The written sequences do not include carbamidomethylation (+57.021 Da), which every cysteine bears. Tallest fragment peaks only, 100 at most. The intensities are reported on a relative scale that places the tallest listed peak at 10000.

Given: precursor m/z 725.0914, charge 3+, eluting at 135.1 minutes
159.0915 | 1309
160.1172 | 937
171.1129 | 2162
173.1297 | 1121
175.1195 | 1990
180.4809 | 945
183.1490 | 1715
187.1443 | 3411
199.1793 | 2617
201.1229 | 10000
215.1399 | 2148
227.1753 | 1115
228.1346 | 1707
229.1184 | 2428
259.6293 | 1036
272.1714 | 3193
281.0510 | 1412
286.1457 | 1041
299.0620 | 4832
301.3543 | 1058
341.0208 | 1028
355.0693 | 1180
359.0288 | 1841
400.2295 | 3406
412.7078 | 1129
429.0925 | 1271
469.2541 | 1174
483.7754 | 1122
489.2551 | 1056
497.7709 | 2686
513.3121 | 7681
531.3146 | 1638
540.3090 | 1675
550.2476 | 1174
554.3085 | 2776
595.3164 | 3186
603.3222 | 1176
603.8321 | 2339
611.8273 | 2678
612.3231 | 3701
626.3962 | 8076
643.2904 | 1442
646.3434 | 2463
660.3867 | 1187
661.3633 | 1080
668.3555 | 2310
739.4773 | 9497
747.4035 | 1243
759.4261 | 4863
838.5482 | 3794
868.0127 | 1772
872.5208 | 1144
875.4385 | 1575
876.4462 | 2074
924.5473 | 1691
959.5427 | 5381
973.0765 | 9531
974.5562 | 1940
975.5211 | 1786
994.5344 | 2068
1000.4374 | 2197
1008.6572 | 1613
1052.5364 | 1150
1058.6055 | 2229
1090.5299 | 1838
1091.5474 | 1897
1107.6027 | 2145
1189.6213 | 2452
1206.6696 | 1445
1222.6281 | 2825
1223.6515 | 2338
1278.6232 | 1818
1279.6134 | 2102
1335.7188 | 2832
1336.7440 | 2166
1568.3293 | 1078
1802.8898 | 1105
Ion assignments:
- y1, 175.12
- y2, 272.17
- y3, 400.23
- y4, 513.31
- y5, 626.40
- y6, 739.48
- y7, 838.55
- y9, 1008.66
- y15^2+, 868.01
- y16^2+, 924.55
- y17^2+, 973.08
- b2, 229.12
- b9, 1052.54
- b11, 1222.63
- b11^2+, 611.83
- b12, 1335.72
- b12^2+, 668.36
- b11-17^2+, 603.32
- a2, 201.12
- IG internal, 171.11
- LL-28 internal, 199.18
- LL internal, 227.18
- NI internal, 228.13
- b11^2+ 13C, 612.32
First choice: DIPLLDRDNIGLVLLLQPR
Confidence in the match: confident, 99%
Also possible: none
Elemental formula: C98H169N27O28; Precursor mass error: -4.9 ppm; Source protein: Angel homolog 2 (Angel2, A0A8C2QPL6); Position in protein: 277-295; Species: Cricetulus griseus; Neutral mass: 2172.252 Da

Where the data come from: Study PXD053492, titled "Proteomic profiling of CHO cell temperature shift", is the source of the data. Sampled organism(s): Cricetulus griseus. Sample details: strain: CHO-K1 (monoclonal antibody producing); material: cells; medium: SFM-II; treatment: 37 °C (no shift). The digest was prepared with trypsin. Fragmentation: HCD; instrument: Orbitrap Eclipse.